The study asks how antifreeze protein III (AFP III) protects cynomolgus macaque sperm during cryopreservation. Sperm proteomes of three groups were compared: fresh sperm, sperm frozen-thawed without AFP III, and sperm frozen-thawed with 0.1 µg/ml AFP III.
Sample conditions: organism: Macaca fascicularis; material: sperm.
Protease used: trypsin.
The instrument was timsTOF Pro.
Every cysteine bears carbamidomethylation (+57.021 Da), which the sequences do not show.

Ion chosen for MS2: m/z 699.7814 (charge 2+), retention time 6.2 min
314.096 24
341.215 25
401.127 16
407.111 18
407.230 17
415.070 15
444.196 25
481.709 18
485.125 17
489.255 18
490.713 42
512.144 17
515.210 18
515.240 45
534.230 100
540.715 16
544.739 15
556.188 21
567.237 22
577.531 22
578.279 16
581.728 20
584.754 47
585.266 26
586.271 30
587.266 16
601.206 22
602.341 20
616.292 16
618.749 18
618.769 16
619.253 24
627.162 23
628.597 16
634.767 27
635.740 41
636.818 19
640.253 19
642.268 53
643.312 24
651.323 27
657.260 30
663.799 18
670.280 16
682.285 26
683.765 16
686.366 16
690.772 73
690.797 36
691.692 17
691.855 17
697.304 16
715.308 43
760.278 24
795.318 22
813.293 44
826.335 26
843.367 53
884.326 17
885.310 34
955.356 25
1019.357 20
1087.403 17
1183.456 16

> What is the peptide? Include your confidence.
  DDTSHQEAACHK [very strong]

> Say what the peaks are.
444.196	y3
515.240	y4
586.271	y5
715.308	y6
843.367	y7
490.713	y8^2
534.230	y9^2
584.754	y10^2
642.268	y11^2
556.188	b5
813.293	b7
884.326	b8
955.356	b9
697.304	y6-H2O
826.335	y7-NH3
481.709	y8-H2O^2
314.096	b3-H2O
401.127	b4-H2O
690.772	parent-H2O^2

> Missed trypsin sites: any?
It has none.

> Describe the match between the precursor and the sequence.
Calculation gives m/z 699.7888, hence an error of -10.5 ppm.

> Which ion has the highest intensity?
You are looking at y9^2 at m/z 534.230, which corresponds to the last 9 residues (SHQEAACHK), charge 2+.